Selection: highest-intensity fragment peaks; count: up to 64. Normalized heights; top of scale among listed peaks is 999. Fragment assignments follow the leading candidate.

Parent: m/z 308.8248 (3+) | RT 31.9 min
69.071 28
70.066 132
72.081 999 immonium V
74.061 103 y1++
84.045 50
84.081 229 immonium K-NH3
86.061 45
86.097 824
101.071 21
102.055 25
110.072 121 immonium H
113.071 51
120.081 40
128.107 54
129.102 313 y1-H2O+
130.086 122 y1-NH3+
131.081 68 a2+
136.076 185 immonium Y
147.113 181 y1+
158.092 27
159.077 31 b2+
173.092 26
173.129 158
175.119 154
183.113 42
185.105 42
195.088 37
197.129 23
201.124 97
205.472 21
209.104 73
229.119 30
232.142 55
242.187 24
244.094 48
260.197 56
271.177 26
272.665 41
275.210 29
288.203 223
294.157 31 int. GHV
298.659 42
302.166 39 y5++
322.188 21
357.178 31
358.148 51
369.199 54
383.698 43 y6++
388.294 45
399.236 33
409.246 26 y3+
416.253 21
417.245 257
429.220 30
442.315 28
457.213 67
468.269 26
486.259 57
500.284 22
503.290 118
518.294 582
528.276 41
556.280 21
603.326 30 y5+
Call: GTYGHVYK (prob. 0.90)
Chemical formula: C43H61N11O12
Calculated mass: 923.4501 Da
Precursor error: +2.6 ppm
Bond coverage: 4 of 7
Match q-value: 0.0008
Neutral mass: 923.453 Da

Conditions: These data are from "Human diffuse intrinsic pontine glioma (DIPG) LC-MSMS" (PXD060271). The biological material was derived from Homo sapiens. Peptides were generated by digestion with trypsin. Acquisition details: instrument Q Exactive HF, fragmentation HCD.